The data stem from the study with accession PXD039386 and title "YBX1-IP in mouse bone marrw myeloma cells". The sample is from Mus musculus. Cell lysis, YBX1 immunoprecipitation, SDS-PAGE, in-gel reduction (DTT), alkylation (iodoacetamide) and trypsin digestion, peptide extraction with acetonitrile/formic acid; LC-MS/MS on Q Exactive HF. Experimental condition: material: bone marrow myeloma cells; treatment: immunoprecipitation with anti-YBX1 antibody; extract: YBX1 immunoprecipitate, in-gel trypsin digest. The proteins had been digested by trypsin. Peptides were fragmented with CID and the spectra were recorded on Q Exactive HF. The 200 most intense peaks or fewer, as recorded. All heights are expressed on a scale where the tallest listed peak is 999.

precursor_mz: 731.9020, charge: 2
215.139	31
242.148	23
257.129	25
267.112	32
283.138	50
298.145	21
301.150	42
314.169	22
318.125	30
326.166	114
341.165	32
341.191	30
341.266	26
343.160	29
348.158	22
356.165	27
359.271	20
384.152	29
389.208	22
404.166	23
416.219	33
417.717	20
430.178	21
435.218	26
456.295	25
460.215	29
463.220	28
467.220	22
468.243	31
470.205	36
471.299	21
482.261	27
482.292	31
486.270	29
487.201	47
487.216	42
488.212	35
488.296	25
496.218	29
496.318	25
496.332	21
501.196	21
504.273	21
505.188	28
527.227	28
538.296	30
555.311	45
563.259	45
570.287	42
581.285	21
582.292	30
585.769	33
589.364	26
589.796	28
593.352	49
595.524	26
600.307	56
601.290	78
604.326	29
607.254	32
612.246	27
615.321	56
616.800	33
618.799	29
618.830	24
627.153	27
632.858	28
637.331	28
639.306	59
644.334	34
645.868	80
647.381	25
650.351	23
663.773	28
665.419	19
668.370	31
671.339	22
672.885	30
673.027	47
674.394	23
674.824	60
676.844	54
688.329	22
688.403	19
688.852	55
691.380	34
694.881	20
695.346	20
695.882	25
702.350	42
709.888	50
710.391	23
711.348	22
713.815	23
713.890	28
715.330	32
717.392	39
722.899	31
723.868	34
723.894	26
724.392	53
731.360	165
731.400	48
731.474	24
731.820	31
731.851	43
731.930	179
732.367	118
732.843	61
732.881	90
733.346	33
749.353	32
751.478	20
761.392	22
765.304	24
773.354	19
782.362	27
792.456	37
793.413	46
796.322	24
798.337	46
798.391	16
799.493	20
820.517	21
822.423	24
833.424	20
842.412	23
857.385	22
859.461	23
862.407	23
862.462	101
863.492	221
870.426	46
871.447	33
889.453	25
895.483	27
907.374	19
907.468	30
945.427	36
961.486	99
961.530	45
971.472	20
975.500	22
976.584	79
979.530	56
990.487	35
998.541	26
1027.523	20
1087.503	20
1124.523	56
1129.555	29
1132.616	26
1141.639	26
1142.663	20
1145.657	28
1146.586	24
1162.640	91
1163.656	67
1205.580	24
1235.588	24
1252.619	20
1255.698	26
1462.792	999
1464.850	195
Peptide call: (cam)-DKGEIAQAYIGLK
Probability: 80%
Next best: D(cam)KGEIAQAYIGLK (10%)
Observed mass: 1461.789 Da
Peak annotations, taking the likeliest candidate:
| m/z | ion |
|---|---|
| 863.492 | y8 |
| 1162.640 | y11 |
| 645.868 | y12(2+) |
| 976.584 | y9 |
| 600.307 | b5 |
| 283.138 | b2-H2O |
| 593.352 | y5 |
| 870.426 | b8 |
| 301.150 | b2 |
| 487.216 | b4 |
| 792.456 | y7 |
| 722.899 | prec-H2O(2+) |
| 582.292 | b5-H2O |
| 1129.555 | b10-NH3 |
| 782.362 | b7-NH3 |
| 647.381 | y6-NH3 |
| 1146.586 | b10 |
| 671.339 | b6 |